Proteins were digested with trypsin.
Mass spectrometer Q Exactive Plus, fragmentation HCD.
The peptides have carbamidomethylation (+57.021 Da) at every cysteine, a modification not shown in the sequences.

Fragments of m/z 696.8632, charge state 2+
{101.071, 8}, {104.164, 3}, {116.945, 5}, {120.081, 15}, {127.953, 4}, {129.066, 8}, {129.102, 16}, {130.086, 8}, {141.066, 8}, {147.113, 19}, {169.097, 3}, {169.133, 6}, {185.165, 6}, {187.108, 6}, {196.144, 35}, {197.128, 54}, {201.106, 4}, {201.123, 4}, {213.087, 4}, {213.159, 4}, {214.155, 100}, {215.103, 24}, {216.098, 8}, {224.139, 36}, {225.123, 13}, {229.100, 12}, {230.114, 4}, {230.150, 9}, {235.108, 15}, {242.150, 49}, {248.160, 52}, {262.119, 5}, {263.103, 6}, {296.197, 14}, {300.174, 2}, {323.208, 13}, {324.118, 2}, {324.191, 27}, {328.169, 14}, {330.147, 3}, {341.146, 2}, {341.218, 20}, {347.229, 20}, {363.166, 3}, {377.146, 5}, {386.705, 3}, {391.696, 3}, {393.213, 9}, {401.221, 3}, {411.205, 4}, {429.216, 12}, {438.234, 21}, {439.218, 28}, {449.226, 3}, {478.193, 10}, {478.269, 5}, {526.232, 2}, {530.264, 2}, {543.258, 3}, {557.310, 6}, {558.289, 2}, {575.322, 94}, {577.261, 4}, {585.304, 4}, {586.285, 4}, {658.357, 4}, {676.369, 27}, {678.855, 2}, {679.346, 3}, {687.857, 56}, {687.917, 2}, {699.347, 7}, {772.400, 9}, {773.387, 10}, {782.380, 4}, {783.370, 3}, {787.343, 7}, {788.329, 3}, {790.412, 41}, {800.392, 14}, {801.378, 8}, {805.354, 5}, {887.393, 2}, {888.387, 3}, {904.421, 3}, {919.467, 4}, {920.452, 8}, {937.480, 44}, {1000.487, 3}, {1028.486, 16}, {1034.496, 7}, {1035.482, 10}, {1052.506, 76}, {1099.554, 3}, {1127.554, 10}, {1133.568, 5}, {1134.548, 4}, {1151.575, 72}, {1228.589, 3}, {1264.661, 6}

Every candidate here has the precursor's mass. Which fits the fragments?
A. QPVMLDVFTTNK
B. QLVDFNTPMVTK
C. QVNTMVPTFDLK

B. Looking at matched b and y ions, we get 2 for A, 13 for B and 2 for C.

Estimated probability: 99%
Marked peaks:
y1 147.113
y2 248.160
y3 347.229
y4 478.269
y5 575.322
y6 676.369
y7 790.412
y8 937.480
y9 1052.506
y10 1151.575
y11 1264.661
b2 242.150
b3 341.218
y1-H2O 129.102
y1-NH3 130.086
y2-H2O 230.150
y5-H2O 557.310
y6-H2O 658.357
y7-H2O 772.400
y7-NH3 773.387
y7-H2O++ 386.705
y8-H2O 919.467
y8-NH3 920.452
y9-H2O 1034.496
y9-NH3 1035.482
y10-H2O 1133.568
y10-NH3 1134.548
b2-H2O 224.139
b2-NH3 225.123
b3-H2O 323.208
b3-NH3 324.191
b4-H2O 438.234
b4-NH3 439.218
b5-H2O 585.304
b5-NH3 586.285
b6-H2O 699.347
b7-H2O 800.392
b7-NH3 801.378
b9-H2O 1028.486
b10-H2O 1127.554
a1 101.071
a2 214.155
p-H2O++ 687.857
LV-CO internal 185.165
VD-CO internal 187.108
PM-CO internal 201.106
VT internal 201.123
LV internal 213.159
VD internal 215.103
NT internal 216.098
PM internal 229.100
DF-CO internal 235.108
FN internal 262.119
DF internal 263.103
PMV internal 328.169
TPM internal 330.147
FNT internal 363.166
DFN internal 377.146
TPMV internal 429.216
DFNT internal 478.193
imm. F 120.081